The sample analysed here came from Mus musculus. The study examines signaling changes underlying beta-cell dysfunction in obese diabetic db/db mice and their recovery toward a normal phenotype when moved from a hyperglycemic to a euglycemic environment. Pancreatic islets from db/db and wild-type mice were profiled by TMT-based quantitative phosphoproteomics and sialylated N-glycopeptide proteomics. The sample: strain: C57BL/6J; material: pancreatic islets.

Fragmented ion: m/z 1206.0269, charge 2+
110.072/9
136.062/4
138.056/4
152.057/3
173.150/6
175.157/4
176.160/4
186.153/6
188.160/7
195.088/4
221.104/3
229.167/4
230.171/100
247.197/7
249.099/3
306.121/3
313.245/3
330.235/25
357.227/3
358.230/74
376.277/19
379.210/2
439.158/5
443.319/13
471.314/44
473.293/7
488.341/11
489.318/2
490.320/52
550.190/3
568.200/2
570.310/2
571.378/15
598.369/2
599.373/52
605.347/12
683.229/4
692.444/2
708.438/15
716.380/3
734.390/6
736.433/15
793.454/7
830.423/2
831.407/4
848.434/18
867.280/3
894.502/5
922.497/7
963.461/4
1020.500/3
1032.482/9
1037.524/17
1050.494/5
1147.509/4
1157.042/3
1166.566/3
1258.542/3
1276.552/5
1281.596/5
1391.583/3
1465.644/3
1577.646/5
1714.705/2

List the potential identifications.
- (+229.16)-QLQHGEDEDS(+79.97)DNEDNK(+229.16) (very strong, 99%)

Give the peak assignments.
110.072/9 imm(H)
136.062/4 unassigned
138.056/4 unassigned
152.057/3 unassigned
173.150/6 unassigned
175.157/4 unassigned
176.160/4 unassigned
186.153/6 unassigned
188.160/7 unassigned
195.088/4 internal HG
221.104/3 unassigned
229.167/4 unassigned
230.171/100 intact tag
247.197/7 unassigned
249.099/3 unassigned
306.121/3 unassigned
313.245/3 unassigned
330.235/25 a1
357.227/3 unassigned
358.230/74 b1
376.277/19 y1
379.210/2 internal LQH
439.158/5 internal HGED
443.319/13 a2
471.314/44 b2
473.293/7 y2-NH3
488.341/11 unassigned
489.318/2 unassigned
490.320/52 y2
550.190/3 unassigned
568.200/2 unassigned
570.310/2 unassigned
571.378/15 a3
598.369/2 unassigned
599.373/52 b3
605.347/12 y3
683.229/4 unassigned
692.444/2 unassigned
708.438/15 a4
716.380/3 y4-H2O
734.390/6 y4
736.433/15 b4
793.454/7 b5
830.423/2 y5-H2O
831.407/4 y5-NH3
848.434/18 y5
867.280/3 unassigned
894.502/5 a6
922.497/7 b6
963.461/4 y6
1020.500/3 b7-NH3
1032.482/9 y7-H3PO4
1037.524/17 b7
1050.494/5 unassigned
1147.509/4 y8-H3PO4
1157.042/3 parent-H3PO4++
1166.566/3 b8
1258.542/3 unassigned
1276.552/5 y9-H3PO4
1281.596/5 b9
1391.583/3 y10-H3PO4
1465.644/3 b11-H3PO4
1577.646/5 y12-H3PO4
1714.705/2 y13-H3PO4

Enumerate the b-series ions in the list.
b1, b2, b3, b4, b5, b6, b7, b8 and b9.